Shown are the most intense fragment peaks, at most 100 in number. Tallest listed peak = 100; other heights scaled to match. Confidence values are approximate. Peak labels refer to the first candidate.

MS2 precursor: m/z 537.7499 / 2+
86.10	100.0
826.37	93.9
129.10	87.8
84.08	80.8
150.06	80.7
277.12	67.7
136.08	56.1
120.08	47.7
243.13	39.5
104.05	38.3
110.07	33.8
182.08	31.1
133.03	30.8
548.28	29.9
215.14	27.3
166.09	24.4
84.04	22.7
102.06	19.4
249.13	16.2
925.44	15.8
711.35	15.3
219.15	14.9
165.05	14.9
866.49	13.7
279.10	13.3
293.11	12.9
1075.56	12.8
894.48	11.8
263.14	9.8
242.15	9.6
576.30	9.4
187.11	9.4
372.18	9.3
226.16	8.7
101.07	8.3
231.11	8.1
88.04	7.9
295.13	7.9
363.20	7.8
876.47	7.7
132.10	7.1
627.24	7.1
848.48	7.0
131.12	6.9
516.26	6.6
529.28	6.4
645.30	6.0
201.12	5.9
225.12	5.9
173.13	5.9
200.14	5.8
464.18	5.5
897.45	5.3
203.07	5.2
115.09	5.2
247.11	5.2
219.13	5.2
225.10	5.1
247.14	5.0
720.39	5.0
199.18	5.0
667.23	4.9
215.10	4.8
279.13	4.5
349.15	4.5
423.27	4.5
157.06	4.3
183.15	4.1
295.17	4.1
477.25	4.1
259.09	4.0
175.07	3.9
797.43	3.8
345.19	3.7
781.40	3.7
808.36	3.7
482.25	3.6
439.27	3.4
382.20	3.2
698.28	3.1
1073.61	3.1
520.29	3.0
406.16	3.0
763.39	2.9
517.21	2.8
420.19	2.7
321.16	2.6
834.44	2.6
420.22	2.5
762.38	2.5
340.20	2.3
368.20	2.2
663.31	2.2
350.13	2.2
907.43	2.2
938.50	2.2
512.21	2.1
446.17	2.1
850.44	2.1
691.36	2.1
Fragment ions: 84.08: Imm-K-NH3, 88.04: Imm-D, 104.05: Imm-M, 136.08: Imm-Y, 150.06: y1, 200.14: b2, 249.13: y2, 345.19: b3-H2O, 349.15: int AYGG, 350.13: int AYD, 363.20: b3, 420.22: b4, 477.25: b5, 520.29: a6, 548.28: b6, 711.35: b7, 808.36: b8-H2O, 826.37: b8, 897.45: a9, 907.43: b9-H2O, 925.44: b9
Best hit: KAYGGAYDVM (0.99)
Modified residues: none
Calculated monoisotopic mass: 1073.4852 Da
Precursor error: +0.1 ppm
Explained intensity: 34%
Bonds covered: 8 of 9
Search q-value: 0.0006
Protein's organism: Homo sapiens
Observed mass: 1073.485 Da
Stretches of unproven order: K1-A2
Further peaks fit a co-eluting peptide: HSKFPPSLY [z=2] - 182.08: y1, 225.10: b2, 295.17: y2, 382.20: y3, 576.30: y5, 781.40: b7, 894.48: b8, 938.50: y8

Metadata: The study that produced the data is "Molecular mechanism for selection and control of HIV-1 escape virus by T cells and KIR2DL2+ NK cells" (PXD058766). Species listed for the study: Homo sapiens and Human immunodeficiency virus 1. HLA class I-peptide complexes immunoprecipitated with W6/32 from infected cells, acid-eluted, RP-HPLC pre-fractionated into odd/even pools; nanoLC C18 60 min gradient, Q Exactive HF-X DDA, HCD. Experimental condition: strain: CD4.221-C*12:02; material: B lymphoblastoid cells; treatment: HIV-1 NL4-3 PolV472A infection; genotype: virus Pol V472A mutant; time: 3 days post infection; extract: HLA class I peptides (W6/32 immunoprecipitation); fraction: even fraction pool. Protease digestion: not performed.